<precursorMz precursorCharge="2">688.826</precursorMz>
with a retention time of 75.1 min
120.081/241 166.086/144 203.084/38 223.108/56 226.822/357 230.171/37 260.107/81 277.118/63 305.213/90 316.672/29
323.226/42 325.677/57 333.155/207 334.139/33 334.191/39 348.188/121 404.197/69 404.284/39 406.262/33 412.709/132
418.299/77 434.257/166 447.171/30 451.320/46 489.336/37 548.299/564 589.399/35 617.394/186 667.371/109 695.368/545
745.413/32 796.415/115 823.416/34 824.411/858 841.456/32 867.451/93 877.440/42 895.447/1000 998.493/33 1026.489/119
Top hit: [TMTpro]-ENFEAMQGF (99%)
Formula: C55[13C]7H90N12[15N]2O19S
Backbone bonds with an ion: 8 of 8
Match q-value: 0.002
Precursor neutral mass: 1375.637 Da
Specificity: one end was not made by the enzyme
Fragment ions: 895.447 -> b5; 824.411 -> b4; 548.299 -> b2; 695.368 -> b3; 120.081 -> F immonium; 333.155 -> y3-H2O; 434.257 -> b1; 166.086 -> y1; 1026.489 -> b6; 796.415 -> a4; 667.371 -> a3; 867.451 -> a5; 305.213 -> whole tag; 260.107 -> internal MQ; 277.118 -> internal FE; 223.108 -> y2; 877.440 -> b5-H2O; 203.084 -> internal AM; 998.493 -> a6; 334.139 -> y3-NH3; 406.262 -> a1

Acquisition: The protease used was trypsin. Measurements were performed with Orbitrap Fusion Lumos as the instrument.